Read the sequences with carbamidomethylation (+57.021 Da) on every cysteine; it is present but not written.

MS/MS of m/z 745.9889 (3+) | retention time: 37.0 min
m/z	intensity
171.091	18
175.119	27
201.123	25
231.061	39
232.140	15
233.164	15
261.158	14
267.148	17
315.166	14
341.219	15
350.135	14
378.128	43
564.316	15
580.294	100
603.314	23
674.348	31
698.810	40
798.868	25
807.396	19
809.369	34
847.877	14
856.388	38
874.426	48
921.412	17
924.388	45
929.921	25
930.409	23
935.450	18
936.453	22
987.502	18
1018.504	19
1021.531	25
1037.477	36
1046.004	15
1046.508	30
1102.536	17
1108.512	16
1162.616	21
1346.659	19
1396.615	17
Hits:
- DDFFDSLSSNALDNDPNHGR (near certain, 99%)
Formula: C93H134N28O37 | Calculated mass: 2234.9465 Da | Cleavages seen: 12 of 19 | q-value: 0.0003 | Neutral mass: 2234.945 Da | Residues whose order the peaks leave open: S6-L7, S8-N10, N14-D15, P16-H18
Annotation: y1 = 175.12, y2 = 232.14, y5 = 580.29, y7 = 809.37, y8 = 924.39, y9 = 1037.48, y10 = 1108.51, y13 = 1396.62, y13^2+ = 698.81, y15^2+ = 798.87, y16^2+ = 856.39, y17^2+ = 929.92, b2 = 231.06, b3 = 378.13, y16-NH3^2+ = 847.88, y17-NH3^2+ = 921.41, a3 = 350.14, internal SL = 201.12

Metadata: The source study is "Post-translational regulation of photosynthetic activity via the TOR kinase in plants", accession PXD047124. Species of origin: Nicotiana benthamiana. Protease for the digest: trypsin. Measured on Q Exactive (HCD).